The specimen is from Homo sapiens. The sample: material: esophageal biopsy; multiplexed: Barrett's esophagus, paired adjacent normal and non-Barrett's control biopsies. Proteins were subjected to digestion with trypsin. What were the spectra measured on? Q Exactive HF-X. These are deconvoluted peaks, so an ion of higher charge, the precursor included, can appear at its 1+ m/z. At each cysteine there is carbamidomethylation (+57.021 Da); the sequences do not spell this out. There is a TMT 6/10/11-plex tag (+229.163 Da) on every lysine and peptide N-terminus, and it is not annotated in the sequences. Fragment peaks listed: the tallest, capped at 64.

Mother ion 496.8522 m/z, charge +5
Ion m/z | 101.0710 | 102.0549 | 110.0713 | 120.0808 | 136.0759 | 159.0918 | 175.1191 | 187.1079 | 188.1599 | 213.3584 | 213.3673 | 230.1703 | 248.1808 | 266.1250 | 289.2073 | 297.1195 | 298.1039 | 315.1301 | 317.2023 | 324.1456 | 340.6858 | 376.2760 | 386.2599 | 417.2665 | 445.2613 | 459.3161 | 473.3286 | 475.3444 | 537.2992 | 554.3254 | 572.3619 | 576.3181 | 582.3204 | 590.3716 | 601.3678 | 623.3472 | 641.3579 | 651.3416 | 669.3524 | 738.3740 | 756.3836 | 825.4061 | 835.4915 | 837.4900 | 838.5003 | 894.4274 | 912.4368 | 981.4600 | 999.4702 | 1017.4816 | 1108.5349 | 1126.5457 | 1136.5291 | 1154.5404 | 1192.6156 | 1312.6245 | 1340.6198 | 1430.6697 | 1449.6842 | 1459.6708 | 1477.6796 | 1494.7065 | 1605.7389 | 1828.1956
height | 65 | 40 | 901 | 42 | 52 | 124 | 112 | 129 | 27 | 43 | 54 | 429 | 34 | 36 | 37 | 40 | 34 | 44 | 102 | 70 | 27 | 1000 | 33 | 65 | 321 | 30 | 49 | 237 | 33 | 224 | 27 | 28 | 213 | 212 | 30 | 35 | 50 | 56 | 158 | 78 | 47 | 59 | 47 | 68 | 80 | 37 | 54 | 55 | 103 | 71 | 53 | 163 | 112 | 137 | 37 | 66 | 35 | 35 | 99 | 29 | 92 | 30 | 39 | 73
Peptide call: SQHSSSSSHWHQEGVDVK, probability 0.99
PTMs: only the fixed ones; Calculated monoisotopic mass: 2479.2246 Da; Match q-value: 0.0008; Species: Homo sapiens; Order not shown by the fragments: E13-V15
Ion assignments: 101.0710: immonium Q | 102.0549: immonium E | 110.0713: immonium H | 159.0918: immonium W | 230.1703: tag ion | 266.1250: internal-QH | 289.2073: a1 | 297.1195: internal-QEG-H2O | 315.1301: internal-QEG | 317.2023: b1 | 324.1456: internal-HW | 376.2760: y1 | 417.2665: a2 | 445.2613: b2 | 475.3444: y2 | 554.3254: a3 | 572.3619: y3-H2O | 582.3204: b3 | 590.3716: y3 | 641.3579: a4 | 651.3416: b4-H2O | 669.3524: b4 | 738.3740: b5-H2O | 756.3836: b5 | 825.4061: b6-H2O | 912.4368: b7-H2O | 999.4702: b8-H2O | 1017.4816: b8 | 1126.5457: a9 | 1136.5291: b9-H2O | 1154.5404: b9 | 1312.6245: a10 | 1340.6198: b10 | 1449.6842: a11 | 1459.6708: b11-H2O | 1477.6796: b11 | 1605.7389: b12